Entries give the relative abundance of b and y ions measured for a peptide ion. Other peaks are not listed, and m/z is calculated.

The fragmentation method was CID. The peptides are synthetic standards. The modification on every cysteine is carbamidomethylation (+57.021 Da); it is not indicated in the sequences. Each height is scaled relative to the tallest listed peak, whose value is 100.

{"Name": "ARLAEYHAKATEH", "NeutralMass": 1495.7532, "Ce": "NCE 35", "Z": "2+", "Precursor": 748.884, "peak_list": {"228.146": [1, "b2"], "285.119": [2, "y2"], "341.230": [4, "b3"], "386.167": [7, "y3"], "412.267": [2, "b4"], "421.219": [3, "b7 2+"], "456.738": [24, "b8 2+"], "457.204": [24, "y4"], "520.785": [6, "b9 2+"], "541.309": [20, "b5"], "543.254": [3, "y9 2+"], "556.304": [12, "b10 2+"], "585.299": [10, "y5"], "606.828": [17, "b11 2+"], "635.315": [5, "y11 2+"], "656.336": [18, "y6"], "671.349": [100, "b12 2+"], "704.373": [21, "b6"], "713.365": [6, "y12 2+"], "793.395": [7, "y7"], "841.432": [25, "b7"], "912.469": [29, "b8"], "956.458": [16, "y8"], "1040.564": [36, "b9"], "1111.601": [21, "b10"], "1212.648": [7, "b11"], "1269.622": [6, "y11"], "1341.691": [35, "b12"]}}

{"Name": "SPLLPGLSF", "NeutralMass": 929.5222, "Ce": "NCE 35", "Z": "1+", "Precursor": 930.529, "peak_list": {"298.176": [2, "b3"], "366.202": [1, "y3"], "411.260": [4, "b4"], "423.224": [1, "y4"], "508.313": [1, "b5"], "520.277": [100, "y5"], "565.334": [3, "b6"], "633.361": [15, "y6"], "678.419": [24, "b7"], "746.445": [1, "y7"], "765.451": [18, "b8"], "843.497": [1, "y8"]}}

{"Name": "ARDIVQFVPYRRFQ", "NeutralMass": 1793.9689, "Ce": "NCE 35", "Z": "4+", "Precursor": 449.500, "peak_list": {"147.076": [1, "y1"], "172.090": [1, "b3 2+"], "202.787": [1, "y4 3+"], "225.627": [1, "y3 2+"], "228.146": [1, "b2"], "228.632": [1, "b4 2+"], "257.142": [1, "y5 3+"], "278.166": [16, "b5 2+"], "289.493": [1, "y6 3+"], "294.145": [1, "y2"], "303.677": [1, "y4 2+"], "322.515": [1, "y7 3+"], "342.195": [24, "b6 2+"], "343.172": [5, "b3"], "371.538": [4, "y8 3+"], "385.209": [1, "y5 2+"], "414.224": [33, "y9 3+"], "415.730": [5, "b7 2+"], "433.735": [15, "y6 2+"], "456.257": [20, "b4"], "465.264": [3, "b8 2+"], "483.269": [7, "y7 2+"], "484.942": [1, "y11 3+"], "501.284": [1, "b12 3+"], "523.284": [1, "y12 3+"], "550.307": [1, "b13 3+"], "555.325": [14, "b5"], "556.804": [55, "y8 2+"], "575.318": [1, "y13 3+"], "595.322": [1, "b10 2+"], "606.347": [1, "y4"], "620.833": [100, "y9 2+"], "670.367": [1, "y10 2+"], "673.372": [1, "b11 2+"], "683.383": [2, "b6"], "751.423": [1, "b12 2+"], "784.423": [1, "y12 2+"], "824.957": [1, "b13 2+"], "830.452": [1, "b7"], "929.520": [1, "b8"]}}

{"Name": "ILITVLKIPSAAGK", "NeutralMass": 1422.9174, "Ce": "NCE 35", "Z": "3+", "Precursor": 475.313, "peak_list": {"138.089": [1, "y3 2+"], "147.113": [1, "y1"], "173.608": [1, "y4 2+"], "204.134": [1, "y2"], "217.124": [1, "y5 2+"], "227.175": [100, "b2"], "265.650": [20, "y6 2+"], "275.171": [1, "y3"], "322.192": [4, "y7 2+"], "340.259": [9, "b3"], "346.208": [2, "y4"], "386.240": [4, "y8 2+"], "391.281": [7, "b7 2+"], "441.307": [3, "b4"], "442.782": [9, "y9 2+"], "447.823": [11, "b8 2+"], "492.316": [10, "y10 2+"], "496.349": [1, "b9 2+"], "530.293": [37, "y6"], "539.865": [1, "b10 2+"], "540.376": [4, "b5"], "542.840": [27, "y11 2+"], "575.384": [1, "b11 2+"], "610.902": [1, "b12 2+"], "639.413": [1, "b13 2+"], "643.377": [6, "y7"], "653.460": [10, "b6"], "771.472": [1, "y8"], "781.555": [12, "b7"], "884.556": [1, "y9"], "894.639": [9, "b8"], "983.625": [1, "y10"], "1149.760": [1, "b11"]}}

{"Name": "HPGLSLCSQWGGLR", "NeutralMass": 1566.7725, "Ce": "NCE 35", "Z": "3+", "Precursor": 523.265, "peak_list": {"173.116": [1, "y3 2+"], "175.119": [5, "y1"], "203.116": [1, "b4 2+"], "235.119": [4, "b2"], "288.203": [2, "y2"], "292.140": [1, "b3"], "294.666": [14, "y5 2+"], "303.174": [4, "b6 2+"], "345.224": [11, "y3"], "358.696": [3, "y6 2+"], "383.189": [18, "b7 2+"], "402.212": [73, "y7 2+"], "402.246": [73, "y4"], "405.224": [2, "b4"], "426.705": [12, "b8 2+"], "482.227": [39, "y8 2+"], "490.735": [52, "b9 2+"], "492.257": [10, "b5"], "538.769": [2, "y9 2+"], "582.285": [2, "y10 2+"], "583.774": [100, "b10 2+"], "588.325": [54, "y5"], "605.341": [14, "b6"], "612.285": [15, "b11 2+"], "638.827": [1, "y11 2+"], "640.796": [4, "b12 2+"], "667.338": [4, "y12 2+"], "697.338": [13, "b13 2+"], "715.864": [1, "y13 2+"], "716.384": [8, "y6"], "765.371": [11, "b7"], "803.416": [15, "y7"], "852.403": [3, "b8"], "963.447": [2, "y8"], "980.462": [9, "b9"], "1166.541": [1, "b10"]}}

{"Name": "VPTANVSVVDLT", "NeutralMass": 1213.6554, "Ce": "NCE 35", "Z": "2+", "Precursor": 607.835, "peak_list": {"197.128": [1, "b2"], "233.150": [3, "y2"], "298.176": [2, "b3"], "348.177": [11, "y3"], "369.213": [5, "b4"], "447.245": [9, "y4"], "483.256": [13, "b5"], "546.313": [6, "y5"], "582.325": [29, "b6"], "633.345": [18, "y6"], "669.357": [6, "b7"], "732.414": [3, "y7"], "768.425": [30, "b8"], "846.457": [1, "y8"], "867.493": [47, "b9"], "982.520": [100, "b10"], "1095.604": [23, "b11"], "1115.594": [1, "y11"]}}

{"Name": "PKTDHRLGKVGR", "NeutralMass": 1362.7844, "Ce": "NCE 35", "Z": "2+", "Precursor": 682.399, "peak_list": {"226.155": [1, "b2"], "315.208": [1, "y6 2+"], "331.209": [1, "y3"], "393.259": [1, "y7 2+"], "442.230": [10, "b4"], "453.251": [8, "b8 2+"], "459.304": [1, "y4"], "461.788": [100, "y8 2+"], "516.325": [2, "y5"], "519.302": [1, "y9 2+"], "566.833": [1, "b10 2+"], "569.826": [3, "y10 2+"], "579.289": [1, "b5"], "629.409": [9, "y6"], "633.873": [1, "y11 2+"], "735.390": [1, "b6"], "785.510": [2, "y7"], "848.474": [1, "b7"], "905.495": [3, "b8"], "922.569": [14, "y8"], "1033.590": [1, "b9"], "1037.596": [1, "y9"], "1132.659": [1, "b10"], "1138.644": [1, "y10"], "1189.680": [2, "b11"]}}

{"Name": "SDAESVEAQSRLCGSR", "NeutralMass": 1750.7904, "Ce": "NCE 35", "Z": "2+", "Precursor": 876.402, "peak_list": {"262.151": [1, "y2"], "274.103": [1, "b3"], "319.172": [1, "y3"], "403.146": [1, "b4"], "479.203": [2, "y4"], "482.243": [1, "y8 2+"], "490.178": [1, "b5"], "517.762": [10, "y9 2+"], "582.283": [1, "y10 2+"], "589.246": [1, "b6"], "592.287": [3, "y5"], "631.817": [3, "y11 2+"], "637.305": [1, "b12 2+"], "675.333": [18, "y12 2+"], "717.320": [1, "b13 2+"], "718.289": [1, "b7"], "739.854": [1, "y13 2+"], "748.388": [3, "y6"], "775.373": [100, "y14 2+"], "789.326": [1, "b8"], "789.347": [1, "b15 2+"], "835.420": [4, "y7"], "917.385": [1, "b9"], "963.479": [1, "y8"], "1004.417": [1, "b10"], "1034.516": [1, "y9"], "1160.518": [2, "b11"], "1163.559": [1, "y10"], "1262.627": [1, "y11"], "1273.602": [1, "b12"], "1349.659": [1, "y12"], "1433.633": [1, "b13"], "1478.702": [1, "y13"], "1490.654": [1, "b14"], "1549.739": [1, "y14"], "1577.686": [1, "b15"]}}

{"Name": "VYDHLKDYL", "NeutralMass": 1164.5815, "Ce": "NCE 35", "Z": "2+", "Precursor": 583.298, "peak_list": {"258.116": [1, "b4 2+"], "263.139": [9, "b2"], "295.165": [15, "y2"], "326.189": [1, "y5 2+"], "378.166": [8, "b3"], "394.719": [9, "y6 2+"], "410.192": [1, "y3"], "436.219": [4, "b7 2+"], "452.232": [33, "y7 2+"], "515.225": [11, "b4"], "517.751": [100, "b8 2+"], "533.764": [34, "y8 2+"], "538.287": [20, "y4"], "628.309": [20, "b5"], "651.371": [18, "y5"], "756.404": [15, "b6"], "788.430": [23, "y6"], "871.431": [22, "b7"], "903.457": [34, "y7"], "1034.494": [11, "b8"], "1066.520": [3, "y8"]}}